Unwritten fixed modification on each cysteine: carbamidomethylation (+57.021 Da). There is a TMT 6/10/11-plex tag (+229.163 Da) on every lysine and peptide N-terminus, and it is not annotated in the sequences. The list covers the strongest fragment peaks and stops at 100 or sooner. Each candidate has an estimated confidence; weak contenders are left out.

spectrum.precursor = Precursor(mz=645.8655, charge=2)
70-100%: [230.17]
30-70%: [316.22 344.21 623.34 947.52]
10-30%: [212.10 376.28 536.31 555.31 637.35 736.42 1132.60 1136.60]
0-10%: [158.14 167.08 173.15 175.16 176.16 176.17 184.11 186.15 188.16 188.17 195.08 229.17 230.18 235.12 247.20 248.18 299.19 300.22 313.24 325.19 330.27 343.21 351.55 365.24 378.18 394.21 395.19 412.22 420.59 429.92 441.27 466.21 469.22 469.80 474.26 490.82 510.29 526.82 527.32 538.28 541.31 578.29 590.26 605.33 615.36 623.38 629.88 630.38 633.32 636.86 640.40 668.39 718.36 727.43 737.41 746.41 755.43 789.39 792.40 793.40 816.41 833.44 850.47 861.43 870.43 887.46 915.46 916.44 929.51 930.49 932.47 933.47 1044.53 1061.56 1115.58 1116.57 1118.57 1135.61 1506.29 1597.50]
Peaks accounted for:
376.28	y1 +K
536.31	y2 +C
623.34	y3 +S
736.42	y4 +L
850.47	y5 +N
947.52	y6 +P
474.26	y6(2+)
344.21	b1 +N
441.27	b2 +P
555.31	b3 +N
668.39	b4 +L
755.43	b5 +S
915.46	b6 +C
605.33	y3-H2O
833.44	y5-NH3
929.51	y6-H2O
930.49	y6-NH3
538.28	b3-NH3
737.41	b5-H2O
316.22	a1
527.32	a3
640.40	a4
727.43	a5
887.46	a6
636.86	precursor-H2O(2+)
637.35	precursor-NH3(2+)
184.11	int(PN-CO)
212.10	int(PN)
325.19	int(PNL)
412.22	int(PNLS)
230.17	cleaved tag
ID: NPNLSCK
Posterior probability: 0.99
PTMs: only the fixed ones; Elemental formula: C49[13C]8H97N13[15N]2O16S; Monoisotopic mass: 1289.7168 Da; Mass error: -0.2 ppm; Order taken from the database: none

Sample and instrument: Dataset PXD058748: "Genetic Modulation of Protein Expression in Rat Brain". Material from Rattus norvegicus was analysed. Sample conditions: material: whole brain. Digestion was done with trypsin. How were the spectra acquired? On Orbitrap Fusion, using HCD.